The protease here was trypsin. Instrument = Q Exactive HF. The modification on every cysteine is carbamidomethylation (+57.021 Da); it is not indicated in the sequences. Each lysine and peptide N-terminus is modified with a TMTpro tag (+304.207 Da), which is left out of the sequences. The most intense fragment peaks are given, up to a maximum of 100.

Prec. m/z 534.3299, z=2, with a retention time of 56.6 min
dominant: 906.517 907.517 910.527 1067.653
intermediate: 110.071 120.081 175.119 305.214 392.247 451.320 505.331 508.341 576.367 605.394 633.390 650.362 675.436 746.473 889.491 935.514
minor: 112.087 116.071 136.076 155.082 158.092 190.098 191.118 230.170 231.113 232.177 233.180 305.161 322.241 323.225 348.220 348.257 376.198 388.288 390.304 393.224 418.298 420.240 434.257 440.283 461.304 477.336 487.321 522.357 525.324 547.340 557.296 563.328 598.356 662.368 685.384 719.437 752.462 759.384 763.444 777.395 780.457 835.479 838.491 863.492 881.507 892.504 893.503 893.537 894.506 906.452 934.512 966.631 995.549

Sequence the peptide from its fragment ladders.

The neutral mass is 1066.645 Da for the 2+ precursor at m/z 534.3299.

y ions in order from the C-terminus, measured from water plus a proton (19.018):
y1 175.119: +156.101 = R
y3 393.224: +218.105 = perhaps A + F (order unknown)
y5 563.328: +170.104 = perhaps A + V, or G + L/I (order unknown)
y6 650.362: +87.034 = S
Gap between the last y ion and the whole peptide (MH+): 417.29 = L/I with the terminal +304.21

The b-ion series, read from the N-terminus, with a start of 1.007 (one proton):
b1 418.298: +417.291 = L/I with the terminal +304.21
b2 505.331: +87.033 = S
b3 576.367: +71.036 = A
b4 675.436: +99.069 = V
b5 746.473: +71.037 = A
b6 893.537: +147.064 = F
From the last b ion up to MH+ less water: 156.10 = R

Peptide match ISAVAFR; calc. mass 1066.646 Da. The masses do not tell L from I, so that choice is not read from the ladders.

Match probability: 99%
Annotation: 112.087 (imm. R-NH3), 120.081 (imm. F), 158.092 (y1-NH3), 175.119 (y1), 305.161 (y2-NH3), 305.214 (cleaved tag), 376.198 (y3-NH3), 390.304 (a1), 393.224 (y3), 418.298 (b1), 477.336 (a2), 487.321 (b2-H2O), 505.331 (b2), 525.324 (prec-H2O++), 563.328 (y5), 576.367 (b3), 650.362 (y6), 675.436 (b4), 746.473 (b5), 893.537 (b6), 1067.653 (prec)